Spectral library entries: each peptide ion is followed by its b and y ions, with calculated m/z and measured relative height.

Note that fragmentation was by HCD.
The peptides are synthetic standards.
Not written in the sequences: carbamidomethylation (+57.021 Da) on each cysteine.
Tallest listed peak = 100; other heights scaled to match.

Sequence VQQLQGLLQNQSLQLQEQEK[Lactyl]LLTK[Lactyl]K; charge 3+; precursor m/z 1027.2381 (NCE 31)
```
147.113:30.6 <y1>
228.134:36.5 <b2>
347.229:50.9 <y2>
356.193:46.7 <b3>
448.277:100.0 <y3>
469.277:20.4 <b4>
502.305:0.7 <y7++>
561.361:56.6 <y4>
597.336:23.7 <b5>
654.357:17.1 <b6>
674.445:21.2 <y5>
694.885:1.1 <y10++>
751.427:13.6 <y11++>
767.441:29.2 <b7>
874.561:29.5 <y6>
880.525:32.8 <b8>
915.515:2.7 <y14++>
979.544:0.9 <y15++>
1003.603:18.3 <y7>
1008.584:15.8 <b9>
1036.565:0.9 <y16++>
1100.595:1.4 <y17++>
1122.627:5.7 <b10>
1131.662:14.6 <y8>
1250.685:3.6 <b11>
1260.705:32.6 <y9>
1337.717:2.7 <b12>
1388.763:26.7 <y10>
1450.801:2.0 <b13>
1501.847:16.1 <y11>
1578.860:1.2 <b14>
1629.906:14.5 <y12>
1742.990:4.8 <y13>
1830.022:7.7 <y14>
```

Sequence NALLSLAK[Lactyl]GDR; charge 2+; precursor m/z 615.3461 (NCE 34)
```
175.119:16.6 <y1>
186.087:32.2 <b2>
290.146:1.3 <y2>
299.171:57.5 <b3>
309.664:0.4 <y5++>
347.167:9.8 <y3>
412.255:2.9 <b4>
442.266:0.4 <b8++>
466.264:0.6 <y8++>
499.287:1.4 <b5>
547.283:12.0 <y4>
618.321:30.1 <y5>
731.405:22.0 <y6>
818.437:100.0 <y7>
931.521:86.0 <y8>
1044.605:31.0 <y9>
1115.642:1.1 <y10>
```

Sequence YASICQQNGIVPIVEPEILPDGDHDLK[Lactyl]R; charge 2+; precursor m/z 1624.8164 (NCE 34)
```
175.119:15.1 <y1>
235.108:9.8 <b2>
322.140:10.1 <b3>
375.235:7.2 <y2>
435.224:2.8 <b4>
488.319:59.4 <y3>
595.254:2.5 <b5>
603.346:10.2 <y4>
740.405:100.0 <y5>
855.432:4.7 <y6>
912.453:86.0 <y7>
1022.436:4.6 <b9>
1027.480:4.2 <y8>
1124.533:50.9 <y9>
1237.617:17.6 <y10>
1350.701:6.8 <y11>
1479.744:1.3 <y12>
1576.797:28.5 <y13>
1705.839:6.3 <y14>
1804.908:5.3 <y15>
```

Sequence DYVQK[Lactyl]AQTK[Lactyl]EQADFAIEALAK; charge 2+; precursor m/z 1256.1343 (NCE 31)
```
147.113:3.5 <y1>
218.150:36.3 <y2>
279.098:74.7 <b2>
331.234:24.4 <y3>
378.166:47.2 <b3>
402.271:42.3 <y4>
506.225:42.8 <b4>
531.314:69.1 <y5>
644.398:35.8 <y6>
706.341:100.0 <b5>
715.435:46.2 <y7>
732.354:18.0 <b11++>
777.378:56.4 <b6>
862.503:8.7 <y8>
903.468:2.6 <y16++>
905.436:15.5 <b7>
934.439:13.1 <b15++>
977.530:23.5 <y9>
1006.484:24.1 <b8>
1048.567:25.4 <y10>
1067.555:2.5 <y18++>
1176.626:24.9 <y11>
1206.600:3.0 <b9>
1305.668:51.3 <y12>
1335.643:7.1 <b10>
1463.701:1.7 <b11>
1505.785:44.8 <y13>
1534.738:1.3 <b12>
1606.832:46.7 <y14>
1734.891:32.4 <y15>
1796.834:0.9 <b14>
1805.928:23.8 <y16>
```

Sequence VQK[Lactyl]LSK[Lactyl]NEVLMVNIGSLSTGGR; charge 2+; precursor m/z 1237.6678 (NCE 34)
```
175.119:99.0 <y1>
228.134:25.7 <b2>
289.162:17.5 <y3>
390.210:11.1 <y4>
428.250:100.0 <b3>
477.242:29.6 <y5>
541.334:11.6 <b4>
590.326:13.0 <y6>
677.358:9.5 <y7>
734.379:60.5 <y8>
847.463:25.1 <y9>
961.506:78.2 <y10>
1060.575:38.5 <y11>
1071.568:10.5 <b8>
1191.615:62.8 <y12>
1304.699:77.1 <y13>
1403.767:44.6 <y14>
1532.810:21.5 <y15>
1646.853:38.5 <y16>
1846.969:11.4 <y17>
1934.001:22.2 <y18>
```